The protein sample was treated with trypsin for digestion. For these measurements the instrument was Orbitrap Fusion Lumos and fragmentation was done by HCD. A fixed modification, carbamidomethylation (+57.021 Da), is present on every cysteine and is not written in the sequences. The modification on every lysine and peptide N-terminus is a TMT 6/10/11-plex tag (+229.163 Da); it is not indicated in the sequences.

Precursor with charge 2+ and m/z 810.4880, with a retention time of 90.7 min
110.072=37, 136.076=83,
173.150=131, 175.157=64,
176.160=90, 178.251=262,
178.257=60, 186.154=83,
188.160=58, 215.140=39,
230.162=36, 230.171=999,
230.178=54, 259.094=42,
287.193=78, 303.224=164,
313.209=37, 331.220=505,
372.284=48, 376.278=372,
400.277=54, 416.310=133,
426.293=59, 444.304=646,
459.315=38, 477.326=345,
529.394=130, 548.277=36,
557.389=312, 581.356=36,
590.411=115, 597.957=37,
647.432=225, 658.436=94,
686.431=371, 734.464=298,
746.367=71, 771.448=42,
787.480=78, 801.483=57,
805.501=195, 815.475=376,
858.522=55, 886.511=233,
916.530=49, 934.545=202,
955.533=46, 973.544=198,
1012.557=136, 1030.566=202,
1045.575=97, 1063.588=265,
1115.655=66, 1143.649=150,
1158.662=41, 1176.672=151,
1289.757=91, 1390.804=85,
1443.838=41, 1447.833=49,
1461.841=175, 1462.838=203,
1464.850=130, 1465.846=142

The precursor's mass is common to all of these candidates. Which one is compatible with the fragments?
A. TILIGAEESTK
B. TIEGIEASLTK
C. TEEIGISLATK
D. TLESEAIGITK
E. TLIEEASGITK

E, which is TLIEEASGITK.

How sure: very high
Annotated peaks:
215.140	internal IT
230.171	tag ion
259.094	internal EE
303.224	a1
331.220	b1
376.278	y1
416.310	a2
426.293	b2-H2O
444.304	b2
459.315	y2-H2O
477.326	y2
529.394	a3
557.389	b3
590.411	y3
647.432	y4
658.436	a4
686.431	b4
734.464	y5
787.480	a5
801.483	parent-H2O++
805.501	y6
815.475	b5
858.522	a6
886.511	b6
916.530	y7-H2O
934.545	y7
955.533	b7-H2O
973.544	b7
1012.557	b8-H2O
1030.566	b8
1045.575	y8-H2O
1063.588	y8
1115.655	a9
1143.649	b9
1158.662	y9-H2O
1176.672	y9
1289.757	y10